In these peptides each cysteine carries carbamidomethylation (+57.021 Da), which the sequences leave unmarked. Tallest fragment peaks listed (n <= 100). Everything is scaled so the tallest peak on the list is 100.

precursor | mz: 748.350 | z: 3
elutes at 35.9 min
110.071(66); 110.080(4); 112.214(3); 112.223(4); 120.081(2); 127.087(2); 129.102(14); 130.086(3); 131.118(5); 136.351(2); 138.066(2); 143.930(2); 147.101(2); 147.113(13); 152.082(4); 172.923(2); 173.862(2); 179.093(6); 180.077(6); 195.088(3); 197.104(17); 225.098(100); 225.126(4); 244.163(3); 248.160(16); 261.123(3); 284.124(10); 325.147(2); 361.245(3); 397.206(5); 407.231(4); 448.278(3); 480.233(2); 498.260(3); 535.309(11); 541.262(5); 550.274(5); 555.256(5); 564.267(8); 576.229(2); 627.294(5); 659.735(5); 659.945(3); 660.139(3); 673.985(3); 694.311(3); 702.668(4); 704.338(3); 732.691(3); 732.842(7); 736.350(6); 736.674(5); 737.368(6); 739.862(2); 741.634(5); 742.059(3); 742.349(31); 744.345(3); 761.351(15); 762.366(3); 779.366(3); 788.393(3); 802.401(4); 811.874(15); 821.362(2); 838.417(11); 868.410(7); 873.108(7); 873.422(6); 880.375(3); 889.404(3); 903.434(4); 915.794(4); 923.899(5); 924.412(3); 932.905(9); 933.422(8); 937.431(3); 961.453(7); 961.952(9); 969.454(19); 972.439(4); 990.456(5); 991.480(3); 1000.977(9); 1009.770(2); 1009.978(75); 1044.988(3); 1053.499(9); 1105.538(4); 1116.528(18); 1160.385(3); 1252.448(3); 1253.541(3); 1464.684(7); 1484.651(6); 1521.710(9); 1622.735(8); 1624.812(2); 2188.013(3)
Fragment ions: 147.113 is y1, 248.160 is y2, 361.245 is y3, 448.278 is y4, 535.309 is y5, 737.368 is y7, 838.417 is y8, 969.454 is y9, 1116.528 is y10, 627.294 is y11++, 1464.684 is y14, 732.842 is y14++, 1521.710 is y15, 761.351 is y15++, 1622.735 is y16, 811.874 is y16++, 868.410 is y17++, 961.453 is y19++, 1009.978 is y20++, 1053.499 is y21++, 702.668 is y21+++, 225.098 is b2, 779.366 is b8, 990.456 is b11, 564.267 is b12++, 129.102 is y1-H2O, 130.086 is y1-NH3, 1000.977 is y20-H2O++, 1044.988 is y21-NH3++, 704.338 is b7-H2O, 972.439 is b11-H2O, 555.256 is b12-H2O++, 694.311 is b14-H2O++, 932.905 is b19-H2O++, 197.104 is a2, 742.349 is precursor-H2O+++, 195.088 is GH internal, 284.124 is PGE internal, 397.206 is PGEI internal, 498.260 is PGEIT internal, 110.071 is imm H, 120.081 is imm F, 961.952 is y19++ 13C
Rank 1: HSPGEITGPGGHFMTSDSSLTK
Conf.: very strong
Formula: C95H147N27O34S
Calculated monoisotopic mass: 2242.0324 Da
Explained intensity: 74%
Cleavages seen: 17 of 21
Protein match: Microtubule-associated protein 1A (Map1a, Q9QYR6)
Location: 1288-1309
Species: Mus musculus
Precursor neutral mass: 2242.028 Da
Residues whose order the peaks leave open: G4-E5, P9-G11, S16-D17

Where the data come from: Species listed for the study: Homo sapiens and Mus musculus. Recorded for this sample: strain: C57BL/6; material: cerebellum; genotype: wild type; extract: whole tissue lysate (8 M urea); method: Orbitrap Exploris 480. Digestion: trypsin. Fragmentation technique: HCD.